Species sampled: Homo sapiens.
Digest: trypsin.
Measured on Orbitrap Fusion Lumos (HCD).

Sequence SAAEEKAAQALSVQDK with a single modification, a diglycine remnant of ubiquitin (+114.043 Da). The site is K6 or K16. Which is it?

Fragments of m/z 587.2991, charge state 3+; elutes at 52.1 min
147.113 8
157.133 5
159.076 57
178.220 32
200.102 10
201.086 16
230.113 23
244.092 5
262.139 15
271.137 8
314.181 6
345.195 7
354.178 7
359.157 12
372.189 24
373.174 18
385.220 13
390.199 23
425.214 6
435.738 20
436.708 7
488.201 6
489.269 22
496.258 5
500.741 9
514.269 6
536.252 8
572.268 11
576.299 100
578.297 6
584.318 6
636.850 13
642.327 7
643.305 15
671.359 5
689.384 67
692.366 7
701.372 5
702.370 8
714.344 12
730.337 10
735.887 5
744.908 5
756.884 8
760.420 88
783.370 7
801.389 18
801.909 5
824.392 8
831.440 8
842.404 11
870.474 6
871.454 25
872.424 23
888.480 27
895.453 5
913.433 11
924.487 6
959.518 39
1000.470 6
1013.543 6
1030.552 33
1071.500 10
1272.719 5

The assignment to K6 agrees with y5 at 576.299, y6 at 689.384 and y7 at 760.420, while the assignment to K16 does not. Position of the modification: K6. Written out: SAAEEK[+114.0429]AAQALSVQDK.

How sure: 0.99
Peak labels: y1 (147.113), b2 (159.076), int AQ (200.102), int AE (201.086), b3 (230.113), int QD (244.092), y2 (262.139), int K[+114.0429]A (314.181), y6 2+ (345.195), b4 (359.157), y3-H2O (372.189), y3-NH3 (373.174), int K[+114.0429]AA (385.220), y3 (390.199), y8-H2O 2+ (435.738), b8 2+ (436.708), b5 (488.201), y4 (489.269), b9 2+ (500.741), b10 2+ (536.252), int AEEK[+114.0429] (572.268), y5 (576.299), y11 2+ (636.850), y6 (689.384), y12-H2O 2+ (692.366), y12 2+ (701.372), b6 (730.337), y13-H2O 2+ (756.884), y7 (760.420), b7-H2O (783.370), y8-H2O (870.474), y8-NH3 (871.454), y8 (888.480), y9 (959.518), b9 (1000.470), y10 (1030.552), b10 (1071.500)